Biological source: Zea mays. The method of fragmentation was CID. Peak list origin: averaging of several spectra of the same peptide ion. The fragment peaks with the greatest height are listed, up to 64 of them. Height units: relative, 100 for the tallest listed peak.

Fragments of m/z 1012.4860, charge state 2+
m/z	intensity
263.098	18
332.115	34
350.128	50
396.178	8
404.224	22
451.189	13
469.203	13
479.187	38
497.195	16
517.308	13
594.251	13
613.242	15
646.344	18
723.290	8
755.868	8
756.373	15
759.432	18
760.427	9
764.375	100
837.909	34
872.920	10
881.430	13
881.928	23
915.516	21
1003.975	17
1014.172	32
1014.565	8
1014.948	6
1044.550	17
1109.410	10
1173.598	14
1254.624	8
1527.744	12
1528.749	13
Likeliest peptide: DFSFPEQEEGVIELWAK
Confidence: 0.99
Theoretical neutral mass: 2022.9575 Da
Bond coverage: 12 of 16
Order not fixed by the main ion series: D1-F2, G10-V11, W15-K17
What each peak is: b2 = 263.098, b3-H2O = 332.115, b3 = 350.128, y3 = 404.224, a4 = 469.203, b4-H2O = 479.187, b4 = 497.195, y4 = 517.308, b5 = 594.251, PEQEE internal = 613.242, y5 = 646.344, b6 = 723.290, y13-NH3^2 = 755.868, y6 = 759.432, y6 iso1 = 760.427, y13^2 = 764.375, y14^2 = 837.909, y15-NH3^2 = 872.920, y15^2 = 881.430, y15^2 iso1 = 881.928, y8 = 915.516, precursor-NH3^2 = 1003.975, y9 = 1044.550, b9 = 1109.410, y10 = 1173.598, y13 = 1527.744, y13 iso1 = 1528.749